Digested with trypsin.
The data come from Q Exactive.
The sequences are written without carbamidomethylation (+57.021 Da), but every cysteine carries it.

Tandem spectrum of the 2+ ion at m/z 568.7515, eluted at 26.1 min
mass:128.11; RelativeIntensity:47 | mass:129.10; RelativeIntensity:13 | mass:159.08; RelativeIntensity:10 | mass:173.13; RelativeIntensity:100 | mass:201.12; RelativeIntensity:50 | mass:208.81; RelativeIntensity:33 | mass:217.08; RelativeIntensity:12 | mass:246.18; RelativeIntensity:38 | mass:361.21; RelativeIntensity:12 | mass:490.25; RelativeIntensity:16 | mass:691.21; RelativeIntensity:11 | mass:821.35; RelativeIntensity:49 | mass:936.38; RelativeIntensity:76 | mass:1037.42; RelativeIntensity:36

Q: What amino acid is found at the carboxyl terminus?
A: K, that is, lysine.

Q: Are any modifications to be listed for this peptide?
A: None.

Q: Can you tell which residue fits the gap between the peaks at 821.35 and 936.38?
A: Difference 115.03, in line with aspartate (D) (residue mass 115.03).

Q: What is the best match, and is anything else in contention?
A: VTDTDDEDVK (confidence 0.99)

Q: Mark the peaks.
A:
173.13  a2+
936.38  y8+
201.12  b2+
821.35  y7+
246.18  y2+
490.25  y4+
129.10  y1-H2O+
217.08  int. TD
361.21  y3+

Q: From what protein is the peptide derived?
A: UTP--glucose-1-phosphate uridylyltransferase (RAM_42685, A0A9R0UDE3), residues 182 to 191.

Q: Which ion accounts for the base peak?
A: m/z 173.13 represents a2+, namely the first 2 residues (VT), charge 1+, minus CO.